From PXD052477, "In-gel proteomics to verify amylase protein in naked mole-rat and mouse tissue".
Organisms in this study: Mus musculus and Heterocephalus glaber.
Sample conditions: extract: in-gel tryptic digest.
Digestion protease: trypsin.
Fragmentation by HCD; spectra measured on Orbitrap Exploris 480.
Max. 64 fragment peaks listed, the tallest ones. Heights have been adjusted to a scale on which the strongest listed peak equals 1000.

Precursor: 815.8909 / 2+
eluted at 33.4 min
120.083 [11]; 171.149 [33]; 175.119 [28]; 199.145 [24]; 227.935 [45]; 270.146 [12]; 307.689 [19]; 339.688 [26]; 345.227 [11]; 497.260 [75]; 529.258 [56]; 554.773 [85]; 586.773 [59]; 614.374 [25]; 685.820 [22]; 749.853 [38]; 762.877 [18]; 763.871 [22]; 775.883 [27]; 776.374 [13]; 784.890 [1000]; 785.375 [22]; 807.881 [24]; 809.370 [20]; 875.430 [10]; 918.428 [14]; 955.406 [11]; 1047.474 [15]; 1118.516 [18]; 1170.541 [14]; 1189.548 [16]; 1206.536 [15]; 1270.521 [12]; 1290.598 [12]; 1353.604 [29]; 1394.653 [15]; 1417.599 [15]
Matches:
1. APTATAAESEYPN[Ammonia-loss]GIR (0.35)
Precursor neutral mass: 1629.767 Da
Assignments:
m/z 175.119: y(1)
m/z 345.227: y(3)
m/z 918.428: y(8)
m/z 1047.474: y(9)
m/z 1118.516: y(10)
m/z 1290.598: y(12)
m/z 270.146: b(3)
m/z 1189.548: b(12)
m/z 586.773: y(11)-NH3²⁺